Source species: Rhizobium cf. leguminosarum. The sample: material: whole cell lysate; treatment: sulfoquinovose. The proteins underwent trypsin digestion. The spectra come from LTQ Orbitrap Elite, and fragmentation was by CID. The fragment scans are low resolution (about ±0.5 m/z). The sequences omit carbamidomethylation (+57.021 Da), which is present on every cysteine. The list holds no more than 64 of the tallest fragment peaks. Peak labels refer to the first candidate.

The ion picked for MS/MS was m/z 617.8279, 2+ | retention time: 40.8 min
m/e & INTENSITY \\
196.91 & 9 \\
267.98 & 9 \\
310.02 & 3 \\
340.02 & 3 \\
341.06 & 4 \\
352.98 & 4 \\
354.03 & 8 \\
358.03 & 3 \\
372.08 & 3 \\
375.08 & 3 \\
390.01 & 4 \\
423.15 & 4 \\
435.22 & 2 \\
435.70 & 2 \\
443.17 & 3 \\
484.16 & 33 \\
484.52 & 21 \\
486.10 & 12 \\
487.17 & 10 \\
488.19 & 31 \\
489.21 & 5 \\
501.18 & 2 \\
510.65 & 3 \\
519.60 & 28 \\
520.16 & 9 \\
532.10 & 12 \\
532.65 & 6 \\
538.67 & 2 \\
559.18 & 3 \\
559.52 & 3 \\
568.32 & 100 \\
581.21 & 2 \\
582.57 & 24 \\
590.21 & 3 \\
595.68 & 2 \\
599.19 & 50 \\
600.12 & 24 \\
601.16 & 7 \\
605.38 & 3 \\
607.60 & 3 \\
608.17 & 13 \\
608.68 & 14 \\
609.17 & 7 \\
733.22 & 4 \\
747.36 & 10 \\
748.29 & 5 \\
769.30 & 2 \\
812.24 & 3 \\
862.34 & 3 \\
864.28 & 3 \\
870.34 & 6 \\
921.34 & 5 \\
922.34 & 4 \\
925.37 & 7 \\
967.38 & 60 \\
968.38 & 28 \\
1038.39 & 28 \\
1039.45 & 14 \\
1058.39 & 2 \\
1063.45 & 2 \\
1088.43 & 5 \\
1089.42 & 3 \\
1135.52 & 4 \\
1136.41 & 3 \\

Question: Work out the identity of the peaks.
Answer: y_10++ at 568.32, y_8 at 967.38, y_8++ at 484.16, y_9 at 1038.39, y_9++ at 519.60, y_8 13C at 968.38, y_9 13C at 1039.45, precursor-H2O++ at 608.68, b_6-H2O at 608.17, b_3 at 267.98, b_2 at 196.91, b_9 at 925.37, y_7 at 870.34, b_10 at 1088.43, y_3 at 423.15, y_10 at 1135.52, y_2 at 310.02, b_10 13C at 1089.42, y_10 13C at 1136.41, b_8 at 812.24, y_7++ at 435.70, y_6 at 769.30

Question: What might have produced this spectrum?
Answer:
  VPAPTCSVLYK, probability 99%